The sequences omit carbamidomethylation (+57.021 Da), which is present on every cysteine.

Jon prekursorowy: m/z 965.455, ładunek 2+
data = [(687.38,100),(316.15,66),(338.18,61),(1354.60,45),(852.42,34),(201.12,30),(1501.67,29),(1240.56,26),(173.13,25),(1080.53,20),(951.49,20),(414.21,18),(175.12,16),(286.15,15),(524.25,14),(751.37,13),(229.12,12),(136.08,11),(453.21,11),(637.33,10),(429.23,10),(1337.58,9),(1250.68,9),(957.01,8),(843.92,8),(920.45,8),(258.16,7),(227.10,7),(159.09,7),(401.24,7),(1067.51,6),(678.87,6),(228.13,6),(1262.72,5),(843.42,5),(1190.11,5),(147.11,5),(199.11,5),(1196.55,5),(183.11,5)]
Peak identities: 175.12 [y1 +R] | 338.18 [y2 +Y] | 453.21 [y3 +D] | 524.25 [y4 +A] | 637.33 [y5 +L] | 751.37 [y6 +N] | 852.42 [y7 +T] | 951.49 [y8 +V] | 1080.53 [y9 +E] | 1240.56 [y10 +C] | 1354.60 [y11 +N] | 1501.67 [y12 +F] | 201.12 [b2 +SL] | 316.15 [b3 +D] | 429.23 [b4 +L] | 1337.58 [y11-NH3] | 183.11 [b2-H2O] | 173.13 [a2] | 401.24 [a4] | 228.13 [int NL] | 229.12 [int LD] | 136.08 [imm Y]
Ranked matches:
#1 SLDLFNCEVTNLADYR | 99%
Protein: Acidic leucine-rich nuclear phosphoprotein 32 family member (LOC115590221, A0A671UQS4) | Location: 117-132

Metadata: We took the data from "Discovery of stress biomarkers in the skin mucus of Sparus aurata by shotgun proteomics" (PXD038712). The sample was obtained from Sparus aurata. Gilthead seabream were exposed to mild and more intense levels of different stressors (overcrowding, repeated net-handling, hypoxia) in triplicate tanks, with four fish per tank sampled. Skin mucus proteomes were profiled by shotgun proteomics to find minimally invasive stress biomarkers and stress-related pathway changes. Protein digestion was performed with trypsin. Instrument used: Q Exactive.